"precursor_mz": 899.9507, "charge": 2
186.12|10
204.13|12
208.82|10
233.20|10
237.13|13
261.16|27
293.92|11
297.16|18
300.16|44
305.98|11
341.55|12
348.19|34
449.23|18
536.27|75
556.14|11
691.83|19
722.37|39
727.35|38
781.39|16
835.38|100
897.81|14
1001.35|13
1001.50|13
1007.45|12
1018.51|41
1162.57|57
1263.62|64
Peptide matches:
  GIEVHTGSPAQSVSTSGGK [very high, 99%]
Calculated monoisotopic mass: 1797.8857 Da
Precursor mass error: +0.6 ppm
Share of listed intensity explained: 47%
From protein: Protoporphyrinogen oxidase, putative (CT1898, Q8KB91)
Residues whose order the peaks leave open: G1-E3, V4-T6, G7-S8, P9-Q11, S12-S14, G18-K19
Labelled peaks: 186.12 y2-H2O, 204.13 y2, 237.13 VH internal, 261.16 y3, 297.16 PAQ internal, 300.16 b3, 348.19 y4, 449.23 y5, 691.83 y15-H2O²⁺, 722.37 y8, 781.39 b8, 1018.51 y11, 1162.57 y13

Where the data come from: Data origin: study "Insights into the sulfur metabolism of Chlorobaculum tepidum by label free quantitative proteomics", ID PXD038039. Species sampled: Chlorobaculum tepidum TLS. Proteins were digested with trypsin. Fragmentation | HCD.